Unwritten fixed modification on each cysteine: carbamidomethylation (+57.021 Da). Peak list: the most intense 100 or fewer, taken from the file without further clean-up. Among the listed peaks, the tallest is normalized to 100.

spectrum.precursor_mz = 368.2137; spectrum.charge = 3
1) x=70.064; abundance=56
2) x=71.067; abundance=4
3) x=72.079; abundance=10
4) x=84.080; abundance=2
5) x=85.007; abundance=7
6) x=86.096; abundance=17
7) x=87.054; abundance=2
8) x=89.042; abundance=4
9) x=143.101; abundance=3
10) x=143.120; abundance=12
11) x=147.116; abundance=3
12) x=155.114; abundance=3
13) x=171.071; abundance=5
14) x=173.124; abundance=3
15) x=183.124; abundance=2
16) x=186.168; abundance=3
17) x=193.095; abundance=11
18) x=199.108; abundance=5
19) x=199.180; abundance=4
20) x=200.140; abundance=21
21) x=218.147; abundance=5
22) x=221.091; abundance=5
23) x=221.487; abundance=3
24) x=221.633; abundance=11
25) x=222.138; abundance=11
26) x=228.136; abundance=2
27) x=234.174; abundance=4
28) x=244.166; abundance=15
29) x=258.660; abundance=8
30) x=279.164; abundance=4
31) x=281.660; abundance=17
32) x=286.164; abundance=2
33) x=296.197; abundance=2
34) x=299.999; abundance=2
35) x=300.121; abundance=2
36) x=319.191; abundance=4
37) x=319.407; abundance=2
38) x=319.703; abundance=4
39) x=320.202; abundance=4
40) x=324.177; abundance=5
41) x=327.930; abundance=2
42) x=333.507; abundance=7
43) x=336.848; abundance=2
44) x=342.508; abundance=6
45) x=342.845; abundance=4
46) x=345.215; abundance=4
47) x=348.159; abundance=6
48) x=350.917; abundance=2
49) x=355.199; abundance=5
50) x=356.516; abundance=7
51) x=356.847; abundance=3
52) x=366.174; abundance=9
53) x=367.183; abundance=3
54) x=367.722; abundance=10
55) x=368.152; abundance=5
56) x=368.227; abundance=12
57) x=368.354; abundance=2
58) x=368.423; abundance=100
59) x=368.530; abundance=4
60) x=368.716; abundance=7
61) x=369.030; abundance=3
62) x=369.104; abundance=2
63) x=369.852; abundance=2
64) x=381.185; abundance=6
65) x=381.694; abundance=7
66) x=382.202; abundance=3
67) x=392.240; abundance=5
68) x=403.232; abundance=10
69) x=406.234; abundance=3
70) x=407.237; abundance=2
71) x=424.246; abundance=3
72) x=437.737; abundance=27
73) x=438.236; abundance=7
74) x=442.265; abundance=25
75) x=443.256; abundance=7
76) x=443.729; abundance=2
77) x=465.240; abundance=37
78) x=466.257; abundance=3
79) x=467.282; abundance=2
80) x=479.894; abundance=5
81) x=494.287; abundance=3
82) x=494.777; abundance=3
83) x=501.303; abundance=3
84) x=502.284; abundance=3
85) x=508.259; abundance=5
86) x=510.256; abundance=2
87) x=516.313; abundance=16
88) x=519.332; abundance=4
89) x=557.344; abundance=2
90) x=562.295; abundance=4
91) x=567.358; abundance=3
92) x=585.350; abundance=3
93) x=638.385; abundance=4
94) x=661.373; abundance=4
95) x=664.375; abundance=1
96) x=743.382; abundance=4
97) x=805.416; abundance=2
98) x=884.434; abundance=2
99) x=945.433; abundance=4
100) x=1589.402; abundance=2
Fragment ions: 147.12 (y1 +K); 244.17 (y2 +P); 345.22 (y3 +T); 442.27 (y4 +P); 221.63 (y4(2+)); 638.39 (y6 +PV); 319.70 (y6(2+)); 366.17 (b3 +HVE); 465.24 (b4 +V); 562.30 (b5 +P); 661.37 (b6 +V); 296.20 (internal VPV); 70.06 (P immonium); 72.08 (V immonium); 84.08 (K-17 immonium); 71.07 (P immonium+i)
Possible sequences:
1. HVEVPVPTPK (secure, 99%)
Chemical formula: C51H83N13O14
Theoretical neutral mass: 1101.6182 Da
Precursor mass error: +0.9 ppm
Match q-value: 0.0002
From protein: Putative quinone-oxidoreductase-like protein (L484_015813, W9S2N4)
Protein positions: 28-37

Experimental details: The sample was obtained from Morus alba. Sample conditions: material: suspension culture cells; extract: total protein, phenol extraction, tryptic digest; treatment: control (unelicited); time: 24 h. The enzyme used for digestion was trypsin. Peptides were fragmented with CID and the spectra were recorded on 6550 iFunnel Q-TOF LC/MS.